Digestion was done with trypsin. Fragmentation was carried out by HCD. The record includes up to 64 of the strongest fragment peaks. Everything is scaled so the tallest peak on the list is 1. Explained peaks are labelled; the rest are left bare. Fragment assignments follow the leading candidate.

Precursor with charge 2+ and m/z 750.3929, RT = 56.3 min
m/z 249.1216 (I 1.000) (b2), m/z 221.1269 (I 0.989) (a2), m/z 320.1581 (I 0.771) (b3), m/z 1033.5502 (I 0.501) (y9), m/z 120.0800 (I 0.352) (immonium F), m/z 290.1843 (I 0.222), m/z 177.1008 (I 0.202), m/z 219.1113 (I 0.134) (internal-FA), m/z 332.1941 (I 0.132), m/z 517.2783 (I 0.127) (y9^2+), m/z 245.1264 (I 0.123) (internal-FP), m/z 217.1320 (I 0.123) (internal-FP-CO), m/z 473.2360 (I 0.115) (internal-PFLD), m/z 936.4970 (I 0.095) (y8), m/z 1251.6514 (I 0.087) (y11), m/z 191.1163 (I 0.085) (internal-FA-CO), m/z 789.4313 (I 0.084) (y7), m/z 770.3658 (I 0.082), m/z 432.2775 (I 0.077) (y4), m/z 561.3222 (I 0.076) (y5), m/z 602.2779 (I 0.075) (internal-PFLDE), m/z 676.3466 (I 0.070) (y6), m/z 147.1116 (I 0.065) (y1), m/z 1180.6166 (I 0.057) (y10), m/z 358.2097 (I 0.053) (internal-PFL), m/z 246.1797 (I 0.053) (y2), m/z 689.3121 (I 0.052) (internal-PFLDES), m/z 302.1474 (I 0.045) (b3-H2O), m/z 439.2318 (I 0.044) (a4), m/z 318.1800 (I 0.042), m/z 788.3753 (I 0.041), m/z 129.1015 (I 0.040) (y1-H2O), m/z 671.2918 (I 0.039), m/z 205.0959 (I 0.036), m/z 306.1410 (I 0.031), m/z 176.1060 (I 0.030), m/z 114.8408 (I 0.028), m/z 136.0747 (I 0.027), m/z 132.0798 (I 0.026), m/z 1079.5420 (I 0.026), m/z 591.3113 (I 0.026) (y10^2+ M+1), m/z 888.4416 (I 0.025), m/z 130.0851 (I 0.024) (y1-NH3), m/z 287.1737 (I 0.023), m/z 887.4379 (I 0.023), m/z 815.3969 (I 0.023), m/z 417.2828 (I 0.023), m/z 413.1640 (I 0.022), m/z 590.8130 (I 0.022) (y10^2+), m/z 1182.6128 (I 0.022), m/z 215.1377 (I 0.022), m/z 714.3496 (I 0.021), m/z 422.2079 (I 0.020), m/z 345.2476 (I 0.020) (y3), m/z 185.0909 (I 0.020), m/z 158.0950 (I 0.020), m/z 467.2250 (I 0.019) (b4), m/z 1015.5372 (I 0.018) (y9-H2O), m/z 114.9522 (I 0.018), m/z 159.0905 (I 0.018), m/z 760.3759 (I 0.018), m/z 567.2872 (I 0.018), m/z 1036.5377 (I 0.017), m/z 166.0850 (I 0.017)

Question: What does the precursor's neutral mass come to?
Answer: Take the m/z, subtract 1.00728, multiply what remains by 2, and you get 1498.771 Da.

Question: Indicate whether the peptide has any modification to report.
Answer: No modifications to list.

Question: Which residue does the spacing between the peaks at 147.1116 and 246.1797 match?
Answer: The gap is 99.0681, which matches valine (V), residue mass 99.0684.

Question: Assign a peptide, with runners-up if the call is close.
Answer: TFAFPFLDESVVK, 0.99

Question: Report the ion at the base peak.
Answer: Assignment for m/z 249.1216: b2, i.e. the first 2 residues (TF), charge 1+.

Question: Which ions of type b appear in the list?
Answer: b2, b3 and b4.